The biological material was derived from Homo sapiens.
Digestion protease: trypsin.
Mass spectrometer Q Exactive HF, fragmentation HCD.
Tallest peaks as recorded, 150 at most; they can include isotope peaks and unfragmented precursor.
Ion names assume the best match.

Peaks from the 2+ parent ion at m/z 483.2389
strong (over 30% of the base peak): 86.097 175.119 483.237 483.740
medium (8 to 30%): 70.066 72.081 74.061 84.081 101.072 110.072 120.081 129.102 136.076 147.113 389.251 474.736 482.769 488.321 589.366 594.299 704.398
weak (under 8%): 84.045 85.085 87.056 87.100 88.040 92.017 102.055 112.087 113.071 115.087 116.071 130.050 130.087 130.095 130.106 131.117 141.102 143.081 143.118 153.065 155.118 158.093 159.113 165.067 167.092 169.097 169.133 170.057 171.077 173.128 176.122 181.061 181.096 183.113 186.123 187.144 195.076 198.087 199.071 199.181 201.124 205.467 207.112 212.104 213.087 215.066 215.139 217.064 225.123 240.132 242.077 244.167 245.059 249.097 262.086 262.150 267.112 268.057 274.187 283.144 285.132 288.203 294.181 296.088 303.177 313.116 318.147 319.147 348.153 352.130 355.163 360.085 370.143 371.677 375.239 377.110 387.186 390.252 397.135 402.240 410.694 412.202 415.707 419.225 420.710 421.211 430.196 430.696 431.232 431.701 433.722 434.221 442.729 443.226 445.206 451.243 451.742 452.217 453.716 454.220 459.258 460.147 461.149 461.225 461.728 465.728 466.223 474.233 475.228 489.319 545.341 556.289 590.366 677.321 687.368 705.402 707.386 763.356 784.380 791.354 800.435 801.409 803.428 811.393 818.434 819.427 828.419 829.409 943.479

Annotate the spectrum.
* 72.081 = imm V
* 74.061 = imm T
* 86.097 = imm L/I
* 87.056 = imm N
* 87.100 = imm L/I iso1
* 88.040 = imm D
* 112.087 = imm R-17
* 158.093 = y1-17
* 175.119 = y1
* 176.122 = y1 iso1
* 198.087 = b2-64
* 245.059 = b2-17
* 262.086 = b2
* 288.203 = y2
* 313.116 = b3-64
* 360.085 = b3-17
* 377.110 = b3
* 389.251 = y3
* 390.252 = y3 iso1
* 430.196 = internal-NDTV
* 451.243 = p-64^2
* 451.742 = p-64^2 iso1
* 460.147 = b4-18
* 474.233 = p-18^2
* 483.237 = p^2
* 483.740 = p^2 iso1
* 488.321 = y4
* 589.366 = y5
* 590.366 = y5 iso1
* 687.368 = y6-17
* 704.398 = y6
* 705.402 = y6 iso1
* 791.354 = b7
* 800.435 = y7-18
* 801.409 = y7-17
* 818.434 = y7

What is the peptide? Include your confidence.
M[Oxidation]NDTVTIR
ID confidence: confident

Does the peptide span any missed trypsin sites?
None present.

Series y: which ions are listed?
y1, y2, y3, y4, y5, y6 and y7.

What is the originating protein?
Small ribosomal subunit protein eS24 (RPS24, P62847), residues 1 to 8.